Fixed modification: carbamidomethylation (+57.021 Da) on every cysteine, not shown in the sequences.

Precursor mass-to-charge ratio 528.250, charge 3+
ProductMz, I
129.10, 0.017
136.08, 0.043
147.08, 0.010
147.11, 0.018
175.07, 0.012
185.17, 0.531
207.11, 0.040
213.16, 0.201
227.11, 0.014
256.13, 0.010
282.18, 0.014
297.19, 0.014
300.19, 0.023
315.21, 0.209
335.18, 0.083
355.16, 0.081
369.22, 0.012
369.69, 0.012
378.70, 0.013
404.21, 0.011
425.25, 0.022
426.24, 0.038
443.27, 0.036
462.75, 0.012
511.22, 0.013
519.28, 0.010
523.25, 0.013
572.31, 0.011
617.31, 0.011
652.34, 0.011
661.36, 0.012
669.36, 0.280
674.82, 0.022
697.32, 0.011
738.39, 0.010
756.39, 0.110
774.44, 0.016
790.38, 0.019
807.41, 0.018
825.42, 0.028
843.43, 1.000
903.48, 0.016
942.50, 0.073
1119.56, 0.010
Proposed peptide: AYDNSEELEEQKK - 0.90
Elemental formula: C66H103N17O28 | Theoretical neutral mass: 1581.7158 Da | Share of listed intensity explained: 6% | Backbone bonds with an ion: 7 of 12 | Measured neutral mass: 1581.728 Da | Stretches of unproven order: A1-Y2, S5-E6, E9-K12
Peak labels:
Imm-Y 136.08
a2 207.11
y11++ 674.82
y1 147.11
y1-H2O 129.10
y7 903.48
y6 774.44
y5 661.36
y10++ 617.31
y9 1119.56
Likely also present: LVSSPEQPAK [z=2] - b2 213.16, b3 300.19, y3 315.21, y4 443.27, y5 572.31, y6 669.36, y7 756.39, y8 843.43, y9 942.50

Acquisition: The protease here was trypsin. Acquisition: HCD on Orbitrap Fusion Lumos.